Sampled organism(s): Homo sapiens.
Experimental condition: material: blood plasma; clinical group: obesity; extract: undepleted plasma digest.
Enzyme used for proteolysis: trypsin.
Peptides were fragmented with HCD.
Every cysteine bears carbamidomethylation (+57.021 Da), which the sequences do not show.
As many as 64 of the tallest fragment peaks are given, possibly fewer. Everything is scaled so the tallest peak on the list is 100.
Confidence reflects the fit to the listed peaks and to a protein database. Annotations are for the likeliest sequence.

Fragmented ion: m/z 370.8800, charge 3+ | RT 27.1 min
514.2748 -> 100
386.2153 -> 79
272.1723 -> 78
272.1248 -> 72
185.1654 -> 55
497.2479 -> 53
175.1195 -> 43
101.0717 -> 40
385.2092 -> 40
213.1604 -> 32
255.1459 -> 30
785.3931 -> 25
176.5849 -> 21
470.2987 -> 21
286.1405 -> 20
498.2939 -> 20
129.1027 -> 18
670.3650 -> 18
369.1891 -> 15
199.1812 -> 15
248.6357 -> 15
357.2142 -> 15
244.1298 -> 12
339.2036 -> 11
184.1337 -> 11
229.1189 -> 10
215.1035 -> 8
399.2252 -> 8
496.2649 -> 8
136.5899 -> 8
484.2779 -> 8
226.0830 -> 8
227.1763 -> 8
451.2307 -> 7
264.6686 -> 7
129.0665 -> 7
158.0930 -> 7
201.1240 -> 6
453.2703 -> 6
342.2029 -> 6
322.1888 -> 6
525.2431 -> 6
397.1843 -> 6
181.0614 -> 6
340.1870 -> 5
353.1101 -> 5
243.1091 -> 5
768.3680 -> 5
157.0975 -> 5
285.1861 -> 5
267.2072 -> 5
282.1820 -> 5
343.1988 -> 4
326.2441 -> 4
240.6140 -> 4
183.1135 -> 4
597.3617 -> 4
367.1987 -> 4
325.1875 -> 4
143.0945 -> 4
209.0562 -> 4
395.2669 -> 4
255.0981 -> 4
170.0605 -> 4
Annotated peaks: y1 175.12; y2 272.17; y2(2+) 136.59; y3 386.22; y4 514.27; y6 670.37; y7 785.39; b2 213.16; b3 326.24; b5 498.29; b6 597.36; y1-NH3 158.09; y2-NH3 255.15; y3-NH3 369.19; y4-H2O 496.26; y4-NH3 497.25; y7-NH3 768.37; a2 185.17; a5 470.30; internal GV-CO 129.10; internal GV 157.10; internal LL-CO 199.18; internal LD-CO 201.12; internal LL 227.18; internal LD 229.12; internal QN 243.11; internal DGV 272.12; internal LDG 286.14; internal LLD 342.20; internal LDGV 385.21; internal LLDG 399.23; imm(Q) 101.07
Assignment: VLLDGVQNPR (near certain)
Molecular formula: C48H83N15O15; Monoisotopic mass: 1109.6193 Da; Bond coverage: 8 of 9; Species: Homo sapiens; Order taken from the database: V1-L2